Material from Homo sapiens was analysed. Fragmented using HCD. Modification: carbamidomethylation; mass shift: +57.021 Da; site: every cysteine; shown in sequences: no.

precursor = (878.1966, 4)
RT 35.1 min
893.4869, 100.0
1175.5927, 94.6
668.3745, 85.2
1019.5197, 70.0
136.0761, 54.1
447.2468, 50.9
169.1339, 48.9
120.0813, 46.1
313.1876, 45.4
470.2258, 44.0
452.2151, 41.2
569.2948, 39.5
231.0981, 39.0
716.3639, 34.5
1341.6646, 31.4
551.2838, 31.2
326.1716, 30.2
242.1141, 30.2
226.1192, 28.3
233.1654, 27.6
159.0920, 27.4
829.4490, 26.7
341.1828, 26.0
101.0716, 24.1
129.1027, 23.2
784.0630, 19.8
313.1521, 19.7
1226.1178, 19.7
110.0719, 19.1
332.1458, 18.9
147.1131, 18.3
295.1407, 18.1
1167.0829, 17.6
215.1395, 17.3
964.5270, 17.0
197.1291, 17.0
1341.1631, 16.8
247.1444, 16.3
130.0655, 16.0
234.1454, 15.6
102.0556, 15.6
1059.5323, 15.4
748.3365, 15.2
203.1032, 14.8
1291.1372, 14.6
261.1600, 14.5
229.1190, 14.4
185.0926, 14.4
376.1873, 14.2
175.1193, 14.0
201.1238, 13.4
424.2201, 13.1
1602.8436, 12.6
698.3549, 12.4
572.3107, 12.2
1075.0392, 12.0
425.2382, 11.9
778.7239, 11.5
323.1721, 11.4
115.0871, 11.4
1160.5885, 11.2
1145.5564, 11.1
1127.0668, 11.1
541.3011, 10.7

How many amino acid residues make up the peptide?
Peptide length = 32 residues.

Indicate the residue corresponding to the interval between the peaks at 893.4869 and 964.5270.
Here the gap is 71.0401, a match for alanine (A) with its residue mass of 71.0371.

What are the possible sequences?
- SGPVEVFITETPSQPNSHPIQWNAPQPSHISK [0.98]

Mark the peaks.
101.0716 → immonium Q
102.0556 → immonium E
110.0719 → immonium H
120.0813 → immonium F
129.1027 → y1-H2O
147.1131 → y1
159.0920 → immonium W
169.1339 → int(PV-CO)
185.0926 → int(PS)
197.1291 → int(PV)
201.1238 → int(IS)
203.1032 → int(TE-CO)
215.1395 → int(IT)
226.1192 → int(QP)
229.1190 → int(VE)
231.0981 → int(TE)
233.1654 → int(FI-CO)
234.1454 → y2
242.1141 → b3
247.1444 → int(VF)
261.1600 → int(FI)
295.1407 → int(PSQ-H2O)
313.1521 → int(PSQ)
313.1876 → a4
323.1721 → b4-H2O
326.1716 → int(PVE)
332.1458 → int(TET)
341.1828 → b4
376.1873 → int(EVF)
425.2382 → int(PVEV)
447.2468 → y8^2
452.2151 → b5-H2O
470.2258 → b5
541.3011 → a6
551.2838 → b6-H2O
569.2948 → b6
572.3107 → int(PVEVF)
668.3745 → y6
698.3549 → b7-H2O
716.3639 → b7
784.0630 → y21^3
829.4490 → b8
893.4869 → y8
964.5270 → y9
1019.5197 → y18^2
1059.5323 → b10
1075.0392 → y19-NH3^2
1127.0668 → y20^2
1160.5885 → b11
1167.0829 → y21-NH3^2
1175.5927 → y21^2
1226.1178 → y22^2
1341.1631 → y24^2
1341.6646 → y24^2 iso1
1602.8436 → y14